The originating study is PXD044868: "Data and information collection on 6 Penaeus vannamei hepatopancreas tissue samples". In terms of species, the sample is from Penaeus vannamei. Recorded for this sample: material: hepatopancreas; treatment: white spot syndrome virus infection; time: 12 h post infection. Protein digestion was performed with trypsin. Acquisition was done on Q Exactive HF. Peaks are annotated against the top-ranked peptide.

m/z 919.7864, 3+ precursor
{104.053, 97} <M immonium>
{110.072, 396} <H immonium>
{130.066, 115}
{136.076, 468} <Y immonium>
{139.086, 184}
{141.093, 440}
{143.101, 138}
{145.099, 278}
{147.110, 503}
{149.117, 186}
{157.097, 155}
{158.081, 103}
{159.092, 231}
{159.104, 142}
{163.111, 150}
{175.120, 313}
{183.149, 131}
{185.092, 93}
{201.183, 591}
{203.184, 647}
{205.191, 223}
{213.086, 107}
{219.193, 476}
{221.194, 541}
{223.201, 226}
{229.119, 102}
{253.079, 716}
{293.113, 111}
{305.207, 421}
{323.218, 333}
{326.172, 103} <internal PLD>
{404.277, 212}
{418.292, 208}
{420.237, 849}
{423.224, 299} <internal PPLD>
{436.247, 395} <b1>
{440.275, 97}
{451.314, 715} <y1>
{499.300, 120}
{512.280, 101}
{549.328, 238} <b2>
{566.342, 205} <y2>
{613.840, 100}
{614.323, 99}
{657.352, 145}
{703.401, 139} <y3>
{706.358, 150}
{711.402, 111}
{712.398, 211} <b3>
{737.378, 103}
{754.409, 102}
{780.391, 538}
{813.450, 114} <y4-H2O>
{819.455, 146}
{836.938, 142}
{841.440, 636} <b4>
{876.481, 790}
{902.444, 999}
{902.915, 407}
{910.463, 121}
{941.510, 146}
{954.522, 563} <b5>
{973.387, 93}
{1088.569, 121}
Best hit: [+304.2054]-MLYELPPLDMGSC[+57.0215]DQHN[+0.9840]K[+304.2054]
Certainty: high
Other possibilities: -
Chemical formula: C105[13C]14H189N29[15N]2O37S3; Monoisotopic mass: 2756.3433 Da; Precursor mass error: -2.2 ppm; Backbone bonds with an ion: 8 of 17; Protein match: Uncharacterized protein (C7M84_022160, A0A3R7PF32); Taxon: Penaeus vannamei; Precursor neutral mass: 2756.337 Da; Order not shown by the fragments: P6-Q15